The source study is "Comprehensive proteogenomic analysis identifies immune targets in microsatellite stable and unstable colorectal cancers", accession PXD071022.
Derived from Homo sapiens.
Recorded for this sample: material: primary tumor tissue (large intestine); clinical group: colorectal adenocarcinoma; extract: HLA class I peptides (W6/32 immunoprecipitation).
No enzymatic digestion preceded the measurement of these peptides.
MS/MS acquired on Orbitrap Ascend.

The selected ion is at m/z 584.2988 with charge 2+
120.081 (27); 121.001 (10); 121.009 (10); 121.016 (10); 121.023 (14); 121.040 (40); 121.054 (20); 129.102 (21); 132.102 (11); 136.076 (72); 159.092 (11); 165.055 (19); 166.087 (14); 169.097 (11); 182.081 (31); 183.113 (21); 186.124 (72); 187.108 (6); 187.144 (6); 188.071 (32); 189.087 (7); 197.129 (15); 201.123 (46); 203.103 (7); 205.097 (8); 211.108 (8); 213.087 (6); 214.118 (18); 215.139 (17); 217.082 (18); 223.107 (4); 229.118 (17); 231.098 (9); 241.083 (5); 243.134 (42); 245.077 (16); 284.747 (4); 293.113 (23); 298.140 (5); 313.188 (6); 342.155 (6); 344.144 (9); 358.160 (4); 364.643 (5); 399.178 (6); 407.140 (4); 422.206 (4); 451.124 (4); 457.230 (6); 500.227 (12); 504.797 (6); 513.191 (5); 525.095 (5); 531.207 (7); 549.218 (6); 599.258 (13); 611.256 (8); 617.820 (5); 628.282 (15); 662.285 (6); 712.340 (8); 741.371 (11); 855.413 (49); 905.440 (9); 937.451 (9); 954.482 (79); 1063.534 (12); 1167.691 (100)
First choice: NVVNIQTGHW (0.99)
Mass error: -0.2 ppm
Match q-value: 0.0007
From protein: ER degradation-enhancing alpha-mannosidase-like protein 1 (EDEM1, Q92611)
Position in protein: 349-358
Protein's organism: Homo sapiens
Residues the ladder does not order: N1-V2
Explained peaks:
159.092 → immonium W
186.124 → a2
205.097 → y1
214.118 → b2
313.188 → b3
342.155 → y2
399.178 → y3
500.227 → y4
611.256 → y5-NH3
628.282 → y5
741.371 → y6
855.413 → y7
937.451 → y8-NH3
954.482 → y8